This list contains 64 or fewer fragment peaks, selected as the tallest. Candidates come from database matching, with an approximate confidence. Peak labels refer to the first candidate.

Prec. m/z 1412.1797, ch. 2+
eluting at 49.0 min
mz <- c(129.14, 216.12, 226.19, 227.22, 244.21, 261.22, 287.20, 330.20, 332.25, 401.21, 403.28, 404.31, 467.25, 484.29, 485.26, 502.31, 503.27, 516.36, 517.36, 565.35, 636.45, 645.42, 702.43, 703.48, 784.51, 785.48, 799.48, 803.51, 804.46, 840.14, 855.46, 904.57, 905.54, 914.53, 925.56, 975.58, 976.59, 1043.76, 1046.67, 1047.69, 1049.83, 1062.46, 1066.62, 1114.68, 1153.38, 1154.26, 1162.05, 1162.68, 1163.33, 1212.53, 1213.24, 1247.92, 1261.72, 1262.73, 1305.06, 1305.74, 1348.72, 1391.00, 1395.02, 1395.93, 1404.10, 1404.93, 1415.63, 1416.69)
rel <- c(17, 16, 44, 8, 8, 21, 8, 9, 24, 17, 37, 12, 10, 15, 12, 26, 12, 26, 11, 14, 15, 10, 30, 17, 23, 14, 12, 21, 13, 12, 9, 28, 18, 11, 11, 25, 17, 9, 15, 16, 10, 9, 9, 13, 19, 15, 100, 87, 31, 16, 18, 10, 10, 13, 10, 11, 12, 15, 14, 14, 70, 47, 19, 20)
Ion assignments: {"y2 +NK": 261.22, "y3 +A": 332.25, "y4 +A": 403.28, "y5 +L": 516.36, "y6 +E": 645.42, "y7 +G": 702.43, "y8 +T": 803.51, "y9 +T": 904.57, "y10 +A": 975.58, "y11 +A": 1046.67, "y13 +SQ": 1261.72, "y23^2": 1162.05, "y25^2 +AT": 1247.92, "b2 +SQ": 216.12, "b3 +N": 330.20, "b4 +A": 401.21, "b5 +T": 502.31, "b8 +PKG": 784.51, "b11 +PNA": 1066.62, "b14 +AYD": 1415.63, "y1-H2O": 129.14, "y2-NH3": 244.21, "b5-H2O": 484.29, "parent-NH3^2": 1404.10, "y4+i": 404.31, "y5+i": 517.36, "y7+i": 703.48, "y8+i": 804.46, "y9+i": 905.54, "y10+i": 976.59, "b14+i": 1416.69}
Peptide: SQNATPKGPNAAYDFSQAATTGELAANK (confidence 0.99)
Modifications: none
Molecular formula: C120H187N35O44
Calculated monoisotopic mass: 2822.3471 Da
Error: -0.8 ppm
Bonds covered: 18 of 27
Source protein: Melanoma-associated antigen D1 (MAGED1, Q9Y5V3)
Location: 114-141
Organism: Homo sapiens
Observed mass: 2822.345 Da
Stretches of unproven order: S1-Q2, P6-G8, P9-A11, A12-D14, S16-Q17, N27-K28

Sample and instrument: Taxonomy: Homo sapiens. Sample conditions: strain: HEK293T; material: cells; extract: GFP-Trap immunoprecipitate, on-bead tryptic digest. The protein sample was treated with trypsin for digestion. Fragment spectra were generated by HCD and measured on Orbitrap Fusion. The fragment scans are low resolution (about ±0.5 m/z).